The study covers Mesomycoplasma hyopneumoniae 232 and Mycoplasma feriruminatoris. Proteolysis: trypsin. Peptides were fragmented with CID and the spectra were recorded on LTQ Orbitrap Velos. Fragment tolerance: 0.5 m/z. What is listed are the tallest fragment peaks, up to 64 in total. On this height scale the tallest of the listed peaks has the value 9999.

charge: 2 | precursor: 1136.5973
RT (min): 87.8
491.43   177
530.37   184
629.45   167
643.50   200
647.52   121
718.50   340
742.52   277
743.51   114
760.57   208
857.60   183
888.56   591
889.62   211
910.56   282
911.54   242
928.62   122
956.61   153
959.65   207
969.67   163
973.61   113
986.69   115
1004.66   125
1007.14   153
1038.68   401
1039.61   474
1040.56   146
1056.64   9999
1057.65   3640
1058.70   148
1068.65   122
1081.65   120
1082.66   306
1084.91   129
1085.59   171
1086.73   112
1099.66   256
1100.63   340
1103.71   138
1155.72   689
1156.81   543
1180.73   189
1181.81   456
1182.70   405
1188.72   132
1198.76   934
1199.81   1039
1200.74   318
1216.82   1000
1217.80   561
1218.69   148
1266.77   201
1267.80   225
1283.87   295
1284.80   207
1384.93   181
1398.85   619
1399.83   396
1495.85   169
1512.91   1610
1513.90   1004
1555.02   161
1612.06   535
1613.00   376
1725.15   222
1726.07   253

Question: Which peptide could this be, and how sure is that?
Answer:
1) LEGTFLVNDQVPAGLNLTQDK (confidence 0.99)

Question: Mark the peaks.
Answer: y_10 (1056.64), y_10 isotope (1057.65), y_14 (1512.91), b_11-NH3 (1199.81), y_14 isotope (1513.90), b_11 (1216.82), b_11-H2O (1198.76), y_11 (1155.72), y_13 (1398.85), y_8 (888.56), b_11 isotope (1217.80), y_11 isotope (1156.81), y_15 (1612.06), y_10-NH3 (1039.61), y_10-H2O (1038.68), y_13 isotope (1399.83), y_15 isotope (1613.00), b_10-NH3 (1100.63), y_6 (718.50), b_11-NH3 isotope (1200.74), y_12 (1283.87), b_7-H2O (742.52), b_10-H2O (1099.66), y_16 isotope (1726.07), y_16 (1725.15), y_8 isotope (889.62), b_7 (760.57), y_12 isotope (1284.80), y_9 (959.65), y_12-NH3 (1266.77), b_8-NH3 (857.60), y_10-NH3 isotope (1040.56), b_7-H2O isotope (743.51)